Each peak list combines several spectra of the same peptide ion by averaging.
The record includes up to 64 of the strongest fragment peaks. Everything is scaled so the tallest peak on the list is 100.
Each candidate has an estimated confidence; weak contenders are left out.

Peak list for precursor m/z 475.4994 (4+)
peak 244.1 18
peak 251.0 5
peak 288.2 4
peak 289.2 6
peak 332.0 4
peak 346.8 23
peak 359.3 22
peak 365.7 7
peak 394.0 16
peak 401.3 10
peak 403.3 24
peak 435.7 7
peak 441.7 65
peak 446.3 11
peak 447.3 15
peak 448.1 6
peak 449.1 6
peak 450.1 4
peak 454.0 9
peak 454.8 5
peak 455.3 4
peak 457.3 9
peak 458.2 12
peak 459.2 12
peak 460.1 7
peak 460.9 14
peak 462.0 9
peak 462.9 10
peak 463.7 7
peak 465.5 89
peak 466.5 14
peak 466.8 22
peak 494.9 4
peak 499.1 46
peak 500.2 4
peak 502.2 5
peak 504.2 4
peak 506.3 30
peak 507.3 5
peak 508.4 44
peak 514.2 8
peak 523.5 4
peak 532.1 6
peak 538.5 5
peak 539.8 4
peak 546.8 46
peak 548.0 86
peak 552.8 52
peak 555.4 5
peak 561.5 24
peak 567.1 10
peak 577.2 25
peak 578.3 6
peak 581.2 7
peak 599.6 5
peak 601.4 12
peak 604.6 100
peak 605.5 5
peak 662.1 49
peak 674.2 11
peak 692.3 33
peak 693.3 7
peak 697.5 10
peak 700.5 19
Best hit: QRPIHLSFDIDAFDPK
Est. probability: 99%
Modified residues: none
Calculated mass: 1897.9686 Da
Marked peaks: 244.1 [y2]; 346.8 [y6++]; 359.3 [y3]; 403.3 [y7++ or b10+++]; 441.7 [b11+++]; 460.9 [y8++]; 465.5 [b12+++]; 506.3 [y4]; 507.3 [y4 iso1]; 548.0 [b9++]; 552.8 [b14+++]; 577.2 [y5]; 578.3 [y5 iso1]; 604.6 [b10++]; 662.1 [b11++]; 674.2 [y6-H2O]; 692.3 [y6]; 693.3 [y6 iso1]; 697.5 [b12++]

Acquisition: This sample is of Rattus norvegicus origin. The spectra were recorded with CID fragmentation. The fragment scans are low resolution (about ±0.5 m/z).